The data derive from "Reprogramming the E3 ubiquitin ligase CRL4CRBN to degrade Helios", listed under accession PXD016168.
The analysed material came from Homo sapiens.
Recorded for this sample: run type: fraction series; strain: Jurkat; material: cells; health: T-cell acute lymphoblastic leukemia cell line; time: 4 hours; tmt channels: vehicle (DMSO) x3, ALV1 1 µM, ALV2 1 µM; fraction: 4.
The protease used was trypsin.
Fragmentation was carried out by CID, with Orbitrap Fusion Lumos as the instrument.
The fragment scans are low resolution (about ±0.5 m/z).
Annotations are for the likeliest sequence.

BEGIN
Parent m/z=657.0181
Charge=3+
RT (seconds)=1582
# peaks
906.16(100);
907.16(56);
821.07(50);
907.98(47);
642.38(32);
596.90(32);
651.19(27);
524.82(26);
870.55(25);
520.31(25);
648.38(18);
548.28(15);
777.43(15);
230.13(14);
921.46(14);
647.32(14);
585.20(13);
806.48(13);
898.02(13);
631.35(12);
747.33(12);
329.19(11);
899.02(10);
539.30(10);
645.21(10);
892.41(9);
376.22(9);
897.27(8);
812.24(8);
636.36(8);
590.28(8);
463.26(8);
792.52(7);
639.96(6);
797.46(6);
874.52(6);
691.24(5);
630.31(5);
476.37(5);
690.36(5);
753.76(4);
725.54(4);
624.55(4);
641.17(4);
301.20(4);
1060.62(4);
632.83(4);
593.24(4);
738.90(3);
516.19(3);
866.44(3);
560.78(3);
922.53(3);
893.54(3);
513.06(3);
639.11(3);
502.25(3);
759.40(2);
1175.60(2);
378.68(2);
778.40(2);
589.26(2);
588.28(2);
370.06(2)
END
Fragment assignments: {"376.22": "y1+", "463.26": "y2+", "520.31": "y3+", "648.38": "y4+", "777.43": "y5+", "892.41": "y6+", "524.82": "y7++", "589.26": "y8++", "639.96": "y9++", "690.36": "y10++", "747.33": "y11++", "821.07": "y12++", "329.19": "b1+", "476.37": "b2+", "590.28": "b3+", "691.24": "b4+", "792.52": "b5+", "921.46": "b6+", "539.30": "b7++", "596.90": "b8++", "725.54": "b10++", "753.76": "b11++", "797.46": "b12++", "502.25": "y3-H2O+", "759.40": "y5-H2O+", "1175.60": "b8-NH3+", "301.20": "a1+", "651.19": "p-H2O+++", "778.40": "y5+ iso1", "893.54": "y6+ iso1", "922.53": "b6+ iso1"}
Ranked matches:
#1 (tmt)-VFNTTERDEQGSK(tmt) - 99%
Modifications: a TMT 6/10/11-plex tag on the N-terminus and a TMT 6/10/11-plex tag on K13
Formula: C78[13C]8H139N21[15N]2O29
Calculated mass: 1968.0318 Da
Precursor error: +0.3 ppm
Intensity explained: 43%
Bond coverage: 12 of 12
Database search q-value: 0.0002
Protein match: Inositol 1,4,5-trisphosphate-gated calcium channel ITPR2 (ITPR2, Q14571)
Residues: 2180-2192
Organism: Homo sapiens
Neutral mass: 1968.032 Da